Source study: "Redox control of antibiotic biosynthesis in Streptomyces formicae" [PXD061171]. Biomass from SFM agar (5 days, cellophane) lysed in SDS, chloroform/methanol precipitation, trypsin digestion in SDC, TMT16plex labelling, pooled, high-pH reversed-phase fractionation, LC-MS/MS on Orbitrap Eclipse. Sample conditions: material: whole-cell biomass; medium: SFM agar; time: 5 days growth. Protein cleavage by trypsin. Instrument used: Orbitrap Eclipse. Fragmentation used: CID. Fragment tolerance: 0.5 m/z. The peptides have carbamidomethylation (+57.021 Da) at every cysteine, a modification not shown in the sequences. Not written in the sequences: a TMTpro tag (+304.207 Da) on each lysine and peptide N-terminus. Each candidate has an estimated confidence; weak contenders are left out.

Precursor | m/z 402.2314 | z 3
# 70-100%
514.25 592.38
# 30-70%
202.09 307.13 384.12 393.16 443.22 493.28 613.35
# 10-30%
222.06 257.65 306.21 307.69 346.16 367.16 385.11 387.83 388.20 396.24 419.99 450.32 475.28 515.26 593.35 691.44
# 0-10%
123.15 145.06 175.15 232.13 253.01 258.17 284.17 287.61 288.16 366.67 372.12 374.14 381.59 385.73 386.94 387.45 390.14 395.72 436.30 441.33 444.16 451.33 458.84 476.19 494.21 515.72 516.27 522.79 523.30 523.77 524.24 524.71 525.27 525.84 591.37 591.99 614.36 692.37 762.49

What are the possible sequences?
STVVAHMR
How sure: near certain, 99%

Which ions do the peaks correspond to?
175.15 = y1, 257.65 = y4^2+, 288.16 = y2-H2O, 306.21 = y2, 307.13 = y5^2+, 346.16 = b4^2+, 396.24 = prec-H2O^3+, 443.22 = y3, 444.16 = y3 isotope, 450.32 = b6^2+, 475.28 = b2-H2O, 476.19 = b2-H2O isotope, 493.28 = b2, 494.21 = b2 isotope, 514.25 = y4, 515.26 = y4 isotope, 515.72 = b7^2+, 592.38 = b3, 593.35 = b3 isotope, 613.35 = y5, 614.36 = y5 isotope, 691.44 = b4, 692.37 = b4 isotope, 762.49 = b5

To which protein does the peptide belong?
Guanylate kinase (gmk, A0A291Q3D7), residues 31 to 38.

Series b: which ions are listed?
b2, b3, b4, b5, b6 and b7.

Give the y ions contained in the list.
y1, y2, y3, y4 and y5.